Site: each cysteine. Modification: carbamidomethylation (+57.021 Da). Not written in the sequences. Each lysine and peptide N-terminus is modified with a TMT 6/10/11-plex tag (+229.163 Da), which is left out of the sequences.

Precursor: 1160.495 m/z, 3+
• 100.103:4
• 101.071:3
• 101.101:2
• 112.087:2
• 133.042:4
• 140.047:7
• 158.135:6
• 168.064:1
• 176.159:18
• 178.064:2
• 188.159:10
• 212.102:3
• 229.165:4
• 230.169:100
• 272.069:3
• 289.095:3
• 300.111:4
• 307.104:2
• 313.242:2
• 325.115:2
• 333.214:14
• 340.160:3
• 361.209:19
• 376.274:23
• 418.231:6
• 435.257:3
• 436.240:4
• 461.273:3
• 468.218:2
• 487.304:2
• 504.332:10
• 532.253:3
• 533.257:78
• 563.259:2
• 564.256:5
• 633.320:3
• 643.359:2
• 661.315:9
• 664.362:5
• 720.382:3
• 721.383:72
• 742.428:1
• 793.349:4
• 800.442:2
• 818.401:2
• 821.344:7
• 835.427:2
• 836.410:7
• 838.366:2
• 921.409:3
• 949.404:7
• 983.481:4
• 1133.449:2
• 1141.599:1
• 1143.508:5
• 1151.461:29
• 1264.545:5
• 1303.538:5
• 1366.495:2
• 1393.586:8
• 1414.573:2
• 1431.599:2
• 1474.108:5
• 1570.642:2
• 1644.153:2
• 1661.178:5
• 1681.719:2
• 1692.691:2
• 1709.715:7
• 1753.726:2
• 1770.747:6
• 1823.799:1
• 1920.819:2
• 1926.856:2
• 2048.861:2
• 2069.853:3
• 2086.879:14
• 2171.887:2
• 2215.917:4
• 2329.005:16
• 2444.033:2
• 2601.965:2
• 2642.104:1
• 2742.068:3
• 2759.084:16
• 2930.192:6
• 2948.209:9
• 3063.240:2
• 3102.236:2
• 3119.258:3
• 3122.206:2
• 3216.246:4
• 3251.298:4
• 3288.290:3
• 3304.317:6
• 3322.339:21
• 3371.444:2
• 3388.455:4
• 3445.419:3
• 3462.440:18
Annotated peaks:
  376.27 y1
  504.33 y2
  664.36 y3
  721.38 y4
  836.41 y5
  983.48 y6
  1143.51 y7
  1303.54 y8
  1431.60 y9
  1770.75 y12
  1926.86 y13
  2086.88 y14
  2215.92 y15
  2329.01 y16
  2444.03 y17
  1474.11 y21 2+
  3119.26 y23
  361.21 b1
  418.23 b2
  533.26 b3
  661.32 b4
  821.34 b5
  949.40 b6
  1151.46 b8
  1264.55 b9
  1393.59 b10
  1709.72 b12
  1920.82 b14
  2048.86 b15
  2759.08 b20
  487.30 y2-NH3
  1414.57 y9-NH3
  1753.73 y12-NH3
  2069.85 y14-NH3
  2642.10 y19-NH3
  2930.19 y21-NH3
  3102.24 y23-NH3
  1133.45 b8-H2O
  1692.69 b12-NH3
  2742.07 b20-NH3
  333.21 a1
  633.32 a4
  793.35 a5
  921.41 a6
  1681.72 a12
  212.10 internal PN
  289.10 internal QC
  340.16 internal PNQ
  468.22 internal PNQQ
  101.07 imm. Q
  112.09 imm. R-NH3
  133.04 imm. C(cam)
  230.17 cleaved tag
Likeliest peptide: MGDQCQSDIECRPNQQCCFN[Deamidated]GCQK
Probability correct: 99%
Alternative assignments: none found
Modifications: deamidation on N20
Chemical formula: C131[13C]8H221N41[15N]2O49S6
Explained intensity: 74%
Cleavages seen: 22 of 23
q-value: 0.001
From protein: WAP domain-containing protein (NEMVEDRAFT_v1g113727, A7SCV5)
Species: Nematostella vectensis
Residues whose order the peaks leave open: P13-N14

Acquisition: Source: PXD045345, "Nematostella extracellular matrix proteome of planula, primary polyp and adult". The sample was prepared from Nematostella vectensis. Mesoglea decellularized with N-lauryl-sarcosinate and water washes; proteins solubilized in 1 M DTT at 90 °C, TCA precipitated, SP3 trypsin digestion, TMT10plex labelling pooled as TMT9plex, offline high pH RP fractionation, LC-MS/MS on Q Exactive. Recorded for this sample: material: decellularized mesoglea (extracellular matrix). Proteolytic enzyme: trypsin. Run on Q Exactive.